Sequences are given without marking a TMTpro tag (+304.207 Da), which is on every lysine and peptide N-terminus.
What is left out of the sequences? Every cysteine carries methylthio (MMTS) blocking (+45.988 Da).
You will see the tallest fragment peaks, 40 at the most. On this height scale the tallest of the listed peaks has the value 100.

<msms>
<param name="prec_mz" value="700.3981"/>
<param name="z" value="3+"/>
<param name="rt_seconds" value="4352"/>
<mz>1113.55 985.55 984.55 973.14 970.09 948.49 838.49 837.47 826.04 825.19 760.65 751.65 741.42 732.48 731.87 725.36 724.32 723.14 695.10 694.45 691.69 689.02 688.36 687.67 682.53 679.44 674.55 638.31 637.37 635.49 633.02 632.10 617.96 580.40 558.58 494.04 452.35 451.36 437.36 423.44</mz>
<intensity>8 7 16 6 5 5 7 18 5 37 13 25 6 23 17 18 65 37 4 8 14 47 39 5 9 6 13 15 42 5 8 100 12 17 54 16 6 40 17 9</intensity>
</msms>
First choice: QVFGHLEFLSGEK (prob. 99%)
Mods: only the fixed ones
Chemical formula: C85[13C]14H153N19[15N]4O26
Precursor mass error: +0.8 ppm
Backbone bonds with an ion: 10 of 12
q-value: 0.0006
Protein's organism: Homo sapiens
Neutral mass: 2098.172 Da
Stretches of unproven order: Q1-F3
Interpreted peaks: 437.36 [b5++], 451.36 [y1], 452.35 [y1 M+1], 494.04 [b6++], 558.58 [b7++], 580.40 [y2], 632.10 [b8++], 637.37 [y3], 638.31 [y3 M+1], 679.44 [b3], 682.53 [y9++], 688.36 [b9++], 694.45 [precursor-H2O+++], 723.14 [b10-H2O++], 724.32 [y4], 725.36 [y4 M+1], 731.87 [b10++], 751.65 [b11-H2O++], 760.65 [b11++], 825.19 [b12++], 837.47 [y5], 838.49 [y5 M+1], 984.55 [y6], 985.55 [y6 M+1], 1113.55 [y7]

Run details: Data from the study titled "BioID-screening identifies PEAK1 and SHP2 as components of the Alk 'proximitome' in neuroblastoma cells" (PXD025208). Sample from Homo sapiens. The sample: strain: neuroblastoma cell line expressing inducible ALK-BirA*; material: cells; extract: streptavidin pull-down of biotinylated proteins. The protein sample was treated with trypsin for digestion. Fragmentation was carried out by CID, with Orbitrap Fusion Lumos as the instrument. Low-resolution MS/MS; allow 0.5 m/z on fragment masses.